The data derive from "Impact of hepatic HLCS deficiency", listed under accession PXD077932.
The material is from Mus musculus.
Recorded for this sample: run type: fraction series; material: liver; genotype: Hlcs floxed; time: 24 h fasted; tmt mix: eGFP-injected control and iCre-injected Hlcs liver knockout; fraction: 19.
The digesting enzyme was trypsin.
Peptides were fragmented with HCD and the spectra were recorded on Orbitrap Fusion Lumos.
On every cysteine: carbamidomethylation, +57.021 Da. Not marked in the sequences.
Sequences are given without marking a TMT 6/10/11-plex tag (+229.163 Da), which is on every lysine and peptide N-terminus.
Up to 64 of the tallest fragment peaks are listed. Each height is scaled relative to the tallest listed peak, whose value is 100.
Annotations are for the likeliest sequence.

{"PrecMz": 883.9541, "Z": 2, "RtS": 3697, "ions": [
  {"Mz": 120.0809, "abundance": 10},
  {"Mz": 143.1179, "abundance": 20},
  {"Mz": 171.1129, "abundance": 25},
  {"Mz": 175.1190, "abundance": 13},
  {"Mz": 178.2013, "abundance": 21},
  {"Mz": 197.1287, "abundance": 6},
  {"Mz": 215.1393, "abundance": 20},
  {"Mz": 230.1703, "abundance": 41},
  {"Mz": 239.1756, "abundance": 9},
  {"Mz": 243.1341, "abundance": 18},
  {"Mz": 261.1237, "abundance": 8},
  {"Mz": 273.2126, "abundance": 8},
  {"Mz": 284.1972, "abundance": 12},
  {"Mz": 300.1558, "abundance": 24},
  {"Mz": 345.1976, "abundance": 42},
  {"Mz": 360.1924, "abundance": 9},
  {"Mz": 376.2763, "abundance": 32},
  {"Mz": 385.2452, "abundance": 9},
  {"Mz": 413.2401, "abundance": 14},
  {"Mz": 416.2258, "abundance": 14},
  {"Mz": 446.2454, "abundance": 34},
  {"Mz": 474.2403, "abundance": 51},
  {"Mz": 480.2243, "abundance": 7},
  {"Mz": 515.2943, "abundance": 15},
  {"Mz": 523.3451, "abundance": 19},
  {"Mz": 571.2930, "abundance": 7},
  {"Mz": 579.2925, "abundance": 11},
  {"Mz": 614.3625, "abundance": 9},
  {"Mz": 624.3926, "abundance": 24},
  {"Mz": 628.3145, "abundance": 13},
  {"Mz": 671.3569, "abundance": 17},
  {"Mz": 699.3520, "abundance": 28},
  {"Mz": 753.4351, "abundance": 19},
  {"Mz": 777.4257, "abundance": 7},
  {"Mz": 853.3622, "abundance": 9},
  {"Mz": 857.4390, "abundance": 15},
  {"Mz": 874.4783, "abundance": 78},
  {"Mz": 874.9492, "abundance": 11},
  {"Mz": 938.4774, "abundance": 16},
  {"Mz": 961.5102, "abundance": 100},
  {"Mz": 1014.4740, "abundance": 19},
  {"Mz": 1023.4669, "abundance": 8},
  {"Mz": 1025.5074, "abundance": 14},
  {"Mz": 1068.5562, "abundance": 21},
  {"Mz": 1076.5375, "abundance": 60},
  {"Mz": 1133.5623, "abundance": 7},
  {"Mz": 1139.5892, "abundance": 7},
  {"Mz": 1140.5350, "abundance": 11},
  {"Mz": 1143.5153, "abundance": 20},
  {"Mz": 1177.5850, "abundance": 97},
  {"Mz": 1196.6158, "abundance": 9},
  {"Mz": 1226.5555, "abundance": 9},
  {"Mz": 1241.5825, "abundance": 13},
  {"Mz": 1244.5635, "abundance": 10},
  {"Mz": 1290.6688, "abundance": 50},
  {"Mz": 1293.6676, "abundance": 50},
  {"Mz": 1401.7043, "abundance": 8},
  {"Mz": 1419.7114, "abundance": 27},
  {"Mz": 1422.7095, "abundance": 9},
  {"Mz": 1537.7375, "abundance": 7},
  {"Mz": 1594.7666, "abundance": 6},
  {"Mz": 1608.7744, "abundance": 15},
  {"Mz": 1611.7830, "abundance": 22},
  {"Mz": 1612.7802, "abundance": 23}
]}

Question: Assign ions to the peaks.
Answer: 376.2763 y1, 523.3451 y2, 624.3926 y3, 753.4351 y4, 1068.5562 y6, 1139.5892 y7, 1196.6158 y8, 1293.6676 y9, 1422.7095 y10, 345.1976 b1, 474.2403 b2, 571.2930 b3, 628.3145 b4, 699.3520 b5, 1014.4740 b7, 1143.5153 b8, 1244.5635 b9, 1226.5555 b9-H2O, 446.2454 a2, 671.3569 a5, 874.9492 precursor-H2O^2+, 120.0809 imm F, 230.1703 intact tag

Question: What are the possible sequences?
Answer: DEPGAWEETFK
Match confidence: 0.99

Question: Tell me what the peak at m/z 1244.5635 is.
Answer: The identity of the m/z 1244.5635 peak is b9: the first 9 residues (DEPGAWEET), charge 1+.

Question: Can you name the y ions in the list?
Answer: y1, y2, y3, y4, y6, y7, y8, y9 and y10.

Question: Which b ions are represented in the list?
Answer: b1, b2, b3, b4, b5, b7, b8 and b9.

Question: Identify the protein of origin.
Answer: Neutral alpha-glucosidase AB (Ganab, Q8BHN3), residues 221 to 231.